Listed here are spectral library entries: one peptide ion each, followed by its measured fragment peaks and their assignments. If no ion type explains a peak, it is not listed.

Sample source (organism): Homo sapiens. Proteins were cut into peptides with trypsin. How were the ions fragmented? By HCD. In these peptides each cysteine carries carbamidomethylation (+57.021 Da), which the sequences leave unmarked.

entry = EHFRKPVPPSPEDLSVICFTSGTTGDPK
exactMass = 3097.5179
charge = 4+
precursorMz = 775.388
244.165,100 "y2"
120.081,91 "imm F"
908.472,69 "b16++"
849.935,56 "b15-H2O++"
863.406,50 "y9"
858.938,48 "b15++"
965.010,41 "b17++"
129.102,41 "y1-H2O"
762.368,39 "y8"
675.333,39 "y7"
894.486,39 "b7"
147.113,38 "y1"
1010.483,37 "y10"
899.962,37 "b16-NH3++"
899.471,31 "b16-H2O++"
185.165,25 "int VI-CO"
133.043,25 "imm C(cam)"
213.161,22 "int VI"
815.421,20 "b14++"
758.879,18 "b13++"
110.072,16 "imm H"
1170.501,15 "y11"
1283.602,14 "y12"
130.087,13 "y1-NH3"
102.056,13 "a1"
1045.033,11 "b18++"
267.110,7 "b2"
1118.562,7 "b19++"
226.155,7 "y2-H2O"
249.124,6 "int FT"
201.123,6 "int LS"
956.494,6 "b17-NH3++"
992.463,5 "y10-H2O"
416.212,5 "y4"
END
Conf.: 0.99

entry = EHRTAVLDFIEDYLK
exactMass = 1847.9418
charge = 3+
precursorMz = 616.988
120.081,100 "imm F"
667.329,56 "y5"
780.415,41 "y6"
694.364,41 "b6"
1042.512,38 "y8"
922.475,33 "b8"
147.113,30 "y1"
461.740,26 "b8++"
347.686,25 "b6++"
927.483,24 "y7"
452.737,23 "b8-H2O++"
676.353,23 "b6-H2O"
577.285,22 "b5-H2O"
136.076,17 "imm Y"
595.298,17 "b5"
129.103,16 "y1-H2O"
235.108,15 "int DF-CO"
289.147,15 "b5-H2O++"
298.152,15 "b5++"
423.261,15 "y3"
233.165,14 "int FI-CO"
260.197,14 "y2"
130.086,14 "y1-NH3"
538.288,12 "y4"
904.461,12 "b8-H2O"
404.227,11 "b7++"
666.369,11 "a6"
1155.597,10 "y9"
229.119,10 "int LD"
408.139,10 "int EDY"
1069.542,10 "b9"
807.443,10 "b7"
338.680,9 "b6-H2O++"
535.277,9 "b9++"
102.055,8 "a1"
155.082,8 "int TA-H2O"
261.158,8 "int FI"
110.072,8 "imm H"
263.103,7 "int DF"
201.123,7 "int LD-CO"
649.325,7 "y5-H2O"
245.077,6 "int ED"
358.163,6 "int IED"
505.231,5 "int DFIE"
249.098,5 "b2-H2O"
243.134,4 "int IE"
789.441,3 "b7-H2O"
173.092,3 "int TA"
779.457,2 "a7"
215.139,2 "int IE-CO"
567.298,2 "a5"
267.109,2 "b2"
171.113,2 "int AV"
END
Conf.: 0.99